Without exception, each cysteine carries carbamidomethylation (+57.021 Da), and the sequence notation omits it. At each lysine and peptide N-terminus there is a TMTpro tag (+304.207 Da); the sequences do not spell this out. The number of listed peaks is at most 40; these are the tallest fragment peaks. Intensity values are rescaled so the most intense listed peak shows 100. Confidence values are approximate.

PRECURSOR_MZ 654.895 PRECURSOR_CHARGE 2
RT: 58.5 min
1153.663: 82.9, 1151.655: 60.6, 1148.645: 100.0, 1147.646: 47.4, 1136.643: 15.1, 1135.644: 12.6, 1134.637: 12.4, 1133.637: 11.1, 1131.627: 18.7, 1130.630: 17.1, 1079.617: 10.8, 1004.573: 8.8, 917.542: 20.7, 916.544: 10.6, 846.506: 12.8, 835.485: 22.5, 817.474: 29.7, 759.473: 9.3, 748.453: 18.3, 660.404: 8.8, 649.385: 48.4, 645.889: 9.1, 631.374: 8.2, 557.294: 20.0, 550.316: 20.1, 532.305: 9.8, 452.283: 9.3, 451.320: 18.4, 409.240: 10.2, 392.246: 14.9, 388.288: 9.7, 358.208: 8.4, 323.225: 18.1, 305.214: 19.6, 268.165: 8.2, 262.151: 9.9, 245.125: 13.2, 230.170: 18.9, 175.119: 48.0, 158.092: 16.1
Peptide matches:
  SASVVSVISR (confidence 99%)
Modified residues: only the fixed ones
Chemical formula: C50[13C]7H102N14[15N]2O18
Calculated mass: 1307.7734 Da
Intensity explained: 41%
Bond coverage: 8 of 9
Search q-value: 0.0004
Order taken from the database: V7-I8
Fragment assignments: 158.092 y1-NH3+, 175.119 y1+, 245.125 y2-NH3+, 262.151 y2+, 305.214 whole tag, 358.208 y3-NH3+, 392.246 b1+, 532.305 b3-H2O+, 550.316 b3+, 631.374 b4-H2O+, 645.889 parent-H2O++, 649.385 b4+, 660.404 y6+, 748.453 b5+, 759.473 y7+, 817.474 b6-H2O+, 835.485 b6+, 846.506 y8+, 916.544 b7-H2O+, 917.542 y9+

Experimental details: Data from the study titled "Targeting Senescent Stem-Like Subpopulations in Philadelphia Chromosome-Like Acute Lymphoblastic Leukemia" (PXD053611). The sample material stems from Mus musculus. The sample: run type: fraction series; material: leukemia cells from xenograft; health: CRLF2-rearranged Ph-like B-cell acute lymphoblastic leukemia; treatment: ruxolitinib in vivo; extract: TiO2 phosphopeptide enrichment; mixed channels: ruxolitinib 0, 3, 7, 28, 56 days in two xenograft models; fraction: 12. Proteins were subjected to digestion with trypsin. The mass spectrometer used was Q Exactive HF, with HCD as the fragmentation method.